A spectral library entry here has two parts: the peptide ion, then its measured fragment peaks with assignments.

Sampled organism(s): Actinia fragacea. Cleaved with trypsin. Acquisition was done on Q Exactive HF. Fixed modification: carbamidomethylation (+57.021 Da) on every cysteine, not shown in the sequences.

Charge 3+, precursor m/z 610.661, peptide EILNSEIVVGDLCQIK
101.0708 (104) immonium Q
102.0550 (106) a1
104.0528 (191)
110.0711 (57)
120.0806 (406)
129.0655 (61)
129.1019 (223) y1-H2O
130.0859 (168) y1-NH3
133.0427 (70) immonium C(cam)
136.0755 (176)
147.1123 (256) y1
157.0963 (57)
159.0912 (79)
171.1485 (90)
175.1183 (71)
183.1487 (272)
197.1281 (158)
199.1798 (136)
201.1232 (155)
202.0815 (84)
211.1033 (61)
211.1153 (66)
211.1426 (246)
215.1382 (219) a2
227.1750 (101)
228.1333 (161)
231.0966 (71)
240.1335 (63)
243.1334 (152) b2
244.0919 (64)
258.1436 (80)
260.1963 (56) y2
272.1228 (69) internal VGD
275.1703 (79)
286.1386 (97) internal GDL
289.0953 (136)
294.1807 (60)
297.1911 (80)
301.1132 (73)
330.1650 (66) internal SEI
331.1232 (112) internal NSE
338.2066 (79) b3-H2O
355.0685 (99)
356.2164 (63) b3
371.1907 (64) internal VVGD
371.2279 (105) y3-NH3
388.2537 (160) y3
402.1767 (78) internal LCQ
407.2635 (116)
414.1969 (82)
426.1958 (92)
441.1956 (55)
443.2957 (266)
444.2064 (128) internal LNSE
446.1666 (55) internal GDLC
452.2476 (116) b4-H2O
470.2604 (59) b4
499.2838 (73)
502.9528 (125)
520.3474 (88)
521.2697 (91)
539.2793 (113) b5-H2O
543.2733 (70)
548.2853 (246) y4
557.2908 (69) b5
558.3235 (58)
573.2493 (64)
574.2225 (62)
617.4013 (227)
631.3385 (59)
650.3117 (141)
661.3681 (317) y5
668.3220 (171) b6-H2O
669.3116 (125) b6-NH3
686.3340 (256) b6
688.3589 (289)
730.3687 (270)
730.4816 (205)
753.9275 (553)
764.3773 (56)
776.3940 (193) y6
780.4216 (73)
781.4042 (100) b7-H2O
782.3981 (155) b7-NH3
785.3989 (59)
786.3769 (62)
798.4310 (69)
799.4193 (169) b7
801.4423 (360)
833.4155 (1000) y7
843.4551 (70)
881.4550 (81) b8-NH3
929.4716 (105)
930.4758 (129)
932.4830 (507) y8
958.5110 (63)
987.5104 (190)
1031.5509 (174) y9
1064.5582 (107)
1100.5929 (61)
Estimated confidence: almost certain, 99%

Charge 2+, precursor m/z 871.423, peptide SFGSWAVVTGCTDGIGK
101.0710 (102)
104.0531 (108)
110.0713 (161)
120.0809 (333) immonium F
129.1019 (419) y1-H2O
130.0860 (128) y1-NH3
133.0428 (149) immonium C(cam)
136.0754 (492)
143.1177 (108) internal AV-CO
147.1125 (146) y1
159.0912 (385) immonium W
169.1328 (145)
171.1125 (107) internal AV
175.1185 (283)
200.1389 (94)
201.1226 (80) internal VT
204.1338 (299) y2
207.1121 (387) a2
213.1589 (82)
226.1180 (117)
229.1175 (80)
230.0768 (195)
235.1072 (380) b2
244.0927 (97)
258.1227 (104) internal WA
261.1587 (96)
274.1025 (79) internal TDG
274.1182 (146) b3-H2O
277.1176 (127)
288.2020 (457)
292.1291 (168) b3
313.1294 (132)
315.1651 (134)
317.2174 (91) y3
343.1404 (97)
345.1576 (86) internal SWA
349.1503 (130)
351.1631 (92) a4
355.1047 (103)
357.1935 (89) internal WAV
361.1491 (121) b4-H2O
374.2389 (372) y4
375.2377 (113)
379.1602 (155) b4
391.1601 (150)
393.1393 (253)
402.1761 (142) internal GSWA
417.2130 (82)
434.2390 (133)
444.2193 (94)
455.2862 (103)
462.2330 (135)
483.2329 (82)
489.2646 (184) y5
512.1930 (86)
529.2183 (98)
530.2010 (83)
537.2448 (111)
547.2276 (209) b5-H2O
590.3110 (144) y6
600.2543 (176)
618.2637 (405) b6-H2O
717.3326 (147) b7-H2O
750.3467 (82) y7
751.3331 (82)
774.3977 (100)
788.4080 (83)
807.3627 (564) y8
807.4371 (106)
821.9198 (172)
854.3890 (91)
862.9090 (92)
887.4787 (146)
908.4120 (844) y9
939.6060 (78)
940.4582 (92)
974.4532 (91)
989.4662 (107) y10-H2O
1007.4813 (1000) y10
1010.4341 (184)
1025.4752 (100)
1026.4573 (107)
1069.4373 (88)
1081.4634 (265)
1106.5482 (508) y11
1112.5472 (93)
1125.5292 (230)
1129.5919 (93)
1130.5933 (201)
1168.5013 (675)
1177.5844 (604) y12
1202.6368 (309)
1238.6063 (180)
1281.5851 (147)
1282.5820 (152)
1298.5288 (105)
1349.7069 (112)
1351.7130 (85)
1363.6591 (108) y13
1364.6628 (133) y13 M+1
Estimated confidence: highly likely, 90%